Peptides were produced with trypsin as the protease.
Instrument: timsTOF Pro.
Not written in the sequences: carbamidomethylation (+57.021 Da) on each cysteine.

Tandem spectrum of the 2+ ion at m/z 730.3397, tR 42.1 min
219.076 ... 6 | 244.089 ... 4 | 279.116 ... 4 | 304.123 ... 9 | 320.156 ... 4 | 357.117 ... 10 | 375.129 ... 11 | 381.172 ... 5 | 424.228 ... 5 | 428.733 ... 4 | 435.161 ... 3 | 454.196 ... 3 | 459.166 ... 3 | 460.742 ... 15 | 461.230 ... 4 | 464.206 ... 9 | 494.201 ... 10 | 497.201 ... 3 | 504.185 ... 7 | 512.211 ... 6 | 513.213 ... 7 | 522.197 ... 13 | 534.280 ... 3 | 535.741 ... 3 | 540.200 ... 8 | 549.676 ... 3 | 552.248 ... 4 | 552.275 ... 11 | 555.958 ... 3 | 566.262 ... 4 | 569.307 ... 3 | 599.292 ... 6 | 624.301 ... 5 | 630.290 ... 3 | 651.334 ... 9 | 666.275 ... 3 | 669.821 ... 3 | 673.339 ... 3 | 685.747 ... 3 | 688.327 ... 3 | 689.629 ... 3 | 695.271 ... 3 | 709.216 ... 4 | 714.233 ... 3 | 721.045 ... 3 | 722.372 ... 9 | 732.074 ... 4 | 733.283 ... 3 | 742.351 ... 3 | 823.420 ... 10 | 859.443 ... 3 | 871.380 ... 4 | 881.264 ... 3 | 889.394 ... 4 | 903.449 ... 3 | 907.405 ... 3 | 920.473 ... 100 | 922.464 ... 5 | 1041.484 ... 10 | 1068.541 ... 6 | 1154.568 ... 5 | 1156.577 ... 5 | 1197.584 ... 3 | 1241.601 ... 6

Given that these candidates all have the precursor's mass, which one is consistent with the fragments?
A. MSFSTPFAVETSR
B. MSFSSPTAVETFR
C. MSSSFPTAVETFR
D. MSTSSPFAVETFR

Candidate C. Matched b and y ions stand at 2 for A, 8 for B, 10 for C and 6 for D.

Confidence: 99%
Identified fragments:
y8: 920.473
y8 2+: 460.742
b5-H2O: 522.197
b4-H2O: 375.129
y4: 552.275
y7: 823.420
y5: 651.334
y6: 722.372
b5: 540.200
internal PTAVET: 599.292
y11: 1241.601
b2: 219.076
a5: 512.211
y10: 1154.568
y9 2+: 534.280
y8-NH3: 903.449